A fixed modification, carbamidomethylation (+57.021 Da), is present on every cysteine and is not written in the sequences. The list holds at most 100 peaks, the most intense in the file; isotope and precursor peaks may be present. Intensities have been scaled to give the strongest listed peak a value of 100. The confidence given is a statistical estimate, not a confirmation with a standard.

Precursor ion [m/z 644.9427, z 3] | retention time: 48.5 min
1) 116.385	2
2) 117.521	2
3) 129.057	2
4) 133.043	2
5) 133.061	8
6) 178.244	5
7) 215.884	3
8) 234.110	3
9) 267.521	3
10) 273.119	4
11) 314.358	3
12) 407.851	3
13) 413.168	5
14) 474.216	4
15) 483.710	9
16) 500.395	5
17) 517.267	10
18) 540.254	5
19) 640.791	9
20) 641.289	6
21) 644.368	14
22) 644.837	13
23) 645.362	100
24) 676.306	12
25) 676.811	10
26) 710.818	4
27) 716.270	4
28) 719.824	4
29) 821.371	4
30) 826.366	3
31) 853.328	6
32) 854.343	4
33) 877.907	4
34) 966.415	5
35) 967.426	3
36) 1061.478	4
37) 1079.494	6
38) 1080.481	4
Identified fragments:
mz,ion
133.06,y1
234.11,y2
854.34,y8
716.27,b6
853.33,b7
966.42,b8
483.71,b8(2+)
1079.49,b9
540.25,b9(2+)
640.79,b11(2+)
676.31,b12(2+)
719.82,b13(2+)
1061.48,b9-H2O
710.82,b13-H2O(2+)
273.12,int SNA
133.04,imm C(cam)
641.29,b11(2+) isotope
676.81,b12(2+) isotope
967.43,b8 isotope
Candidates:
1. YDHANDHIISNASCTTN	0.99
Molecular formula: C78H117N25O31S | Theoretical neutral mass: 1931.8068 Da | Precursor mass error: -0.3 ppm | Explained intensity: 36% | Bond coverage: 9 of 16 | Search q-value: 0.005 | Precursor neutral mass: 1931.806 Da | Peptide ends: one end was not made by the enzyme

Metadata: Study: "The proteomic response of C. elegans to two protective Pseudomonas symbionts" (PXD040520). Source organism: Caenorhabditis elegans. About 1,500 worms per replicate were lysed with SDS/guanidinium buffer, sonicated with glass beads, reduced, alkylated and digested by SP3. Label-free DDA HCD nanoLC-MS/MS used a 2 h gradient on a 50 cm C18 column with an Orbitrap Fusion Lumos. Sample conditions: material: whole body; genotype: wild type; treatment: Escherichia coli OP50 (control); time: 12 h post L4 (young adult); medium: peptone-free medium plates. Protein digestion was performed with trypsin. MS/MS on Orbitrap Fusion Lumos, fragmentation by HCD.